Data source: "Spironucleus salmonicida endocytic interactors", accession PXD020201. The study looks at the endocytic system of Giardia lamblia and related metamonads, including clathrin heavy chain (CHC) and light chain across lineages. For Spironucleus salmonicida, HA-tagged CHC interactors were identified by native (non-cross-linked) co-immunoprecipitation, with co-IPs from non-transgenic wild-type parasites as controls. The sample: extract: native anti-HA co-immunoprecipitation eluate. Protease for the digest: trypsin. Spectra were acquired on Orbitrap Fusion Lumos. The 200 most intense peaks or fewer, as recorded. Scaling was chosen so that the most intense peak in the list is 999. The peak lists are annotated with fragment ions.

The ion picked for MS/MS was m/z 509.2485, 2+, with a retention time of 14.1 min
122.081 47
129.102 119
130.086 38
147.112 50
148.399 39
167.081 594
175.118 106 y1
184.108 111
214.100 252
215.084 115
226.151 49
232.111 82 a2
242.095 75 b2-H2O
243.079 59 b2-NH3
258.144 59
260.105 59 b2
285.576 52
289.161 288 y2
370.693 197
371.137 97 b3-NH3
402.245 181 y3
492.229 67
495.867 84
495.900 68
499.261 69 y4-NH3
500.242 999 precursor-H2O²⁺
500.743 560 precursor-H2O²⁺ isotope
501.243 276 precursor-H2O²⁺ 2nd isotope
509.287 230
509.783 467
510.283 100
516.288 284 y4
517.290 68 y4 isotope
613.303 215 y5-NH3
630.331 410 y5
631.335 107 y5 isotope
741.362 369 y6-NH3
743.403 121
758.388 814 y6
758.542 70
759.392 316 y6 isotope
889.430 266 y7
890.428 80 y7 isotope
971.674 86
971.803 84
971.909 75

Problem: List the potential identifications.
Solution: QMQNNLNR (almost certain)

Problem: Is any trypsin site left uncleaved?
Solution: None were missed.